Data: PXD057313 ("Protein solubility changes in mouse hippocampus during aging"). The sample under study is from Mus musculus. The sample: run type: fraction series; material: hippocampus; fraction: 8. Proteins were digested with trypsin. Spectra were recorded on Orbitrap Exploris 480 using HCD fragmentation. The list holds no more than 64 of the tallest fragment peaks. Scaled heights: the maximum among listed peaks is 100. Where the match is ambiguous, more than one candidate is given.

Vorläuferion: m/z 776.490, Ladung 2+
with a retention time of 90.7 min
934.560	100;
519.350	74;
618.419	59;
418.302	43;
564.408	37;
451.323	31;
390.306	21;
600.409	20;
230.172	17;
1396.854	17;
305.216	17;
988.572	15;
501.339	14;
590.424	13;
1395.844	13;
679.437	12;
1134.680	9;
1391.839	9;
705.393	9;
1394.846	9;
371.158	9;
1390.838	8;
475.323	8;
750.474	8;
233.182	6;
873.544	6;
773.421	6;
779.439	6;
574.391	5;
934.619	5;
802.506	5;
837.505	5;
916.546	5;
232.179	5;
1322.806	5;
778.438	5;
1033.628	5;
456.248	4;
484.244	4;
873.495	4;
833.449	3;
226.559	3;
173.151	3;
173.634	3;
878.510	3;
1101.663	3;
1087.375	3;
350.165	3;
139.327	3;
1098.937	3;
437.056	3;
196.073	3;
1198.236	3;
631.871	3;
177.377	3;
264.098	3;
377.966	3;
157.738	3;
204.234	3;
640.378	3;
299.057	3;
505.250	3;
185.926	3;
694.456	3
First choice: (+304.21)-LTVPSADLK(+304.21)
Estimated confidence: 99%
Molecular formula: C58[13C]14H124N12[15N]4O20 | Calculated monoisotopic mass: 1550.9529 Da | Intensity explained: 71% | From protein: Sodium- and chloride-dependent GABA transporter 3 (Slc6a11, P31650) | Residues: 582-590 | Species: Mus musculus | Stretches of unproven order: none
Peak identities: {"whole tag": 305.22, "PSAD internal": 371.16, "a1": 390.31, "b1": 418.30, "y1": 451.32, "PSADL internal": 484.24, "b2-H2O": 501.34, "b2": 519.35, "y2": 564.41, "a3": 590.42, "b3-H2O": 600.41, "b3": 618.42, "y3": 679.44, "y4": 750.47, "b5": 802.51, "y5": 837.51, "b6": 873.54, "y6-H2O": 916.55, "y6": 934.56, "b7": 988.57, "y7": 1033.63, "b8": 1101.66, "y8": 1134.68}